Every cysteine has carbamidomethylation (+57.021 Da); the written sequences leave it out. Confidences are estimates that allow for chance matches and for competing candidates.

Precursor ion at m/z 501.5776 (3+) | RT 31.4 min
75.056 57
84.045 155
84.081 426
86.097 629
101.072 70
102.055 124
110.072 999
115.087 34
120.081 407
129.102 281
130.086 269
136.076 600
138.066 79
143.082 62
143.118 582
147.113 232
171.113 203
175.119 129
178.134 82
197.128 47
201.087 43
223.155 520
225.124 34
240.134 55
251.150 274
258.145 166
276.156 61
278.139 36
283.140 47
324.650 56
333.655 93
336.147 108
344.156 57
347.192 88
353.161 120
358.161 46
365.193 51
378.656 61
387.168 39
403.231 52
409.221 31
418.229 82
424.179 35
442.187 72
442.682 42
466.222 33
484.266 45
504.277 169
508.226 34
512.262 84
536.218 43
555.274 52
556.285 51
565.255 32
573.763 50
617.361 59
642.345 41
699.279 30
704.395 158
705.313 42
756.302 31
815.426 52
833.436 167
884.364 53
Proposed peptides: no confident match
Measured neutral mass: 1501.711 Da

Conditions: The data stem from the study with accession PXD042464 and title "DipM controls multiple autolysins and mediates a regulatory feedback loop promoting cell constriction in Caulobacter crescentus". The biological material was derived from Caulobacter vibrioides. Experimental condition: strain: NA1000 derivative; material: cells; extract: anti-FLAG co-immunoprecipitation after formaldehyde crosslinking. The proteins were cleaved with trypsin. MS/MS on Q Exactive Plus, fragmentation by HCD.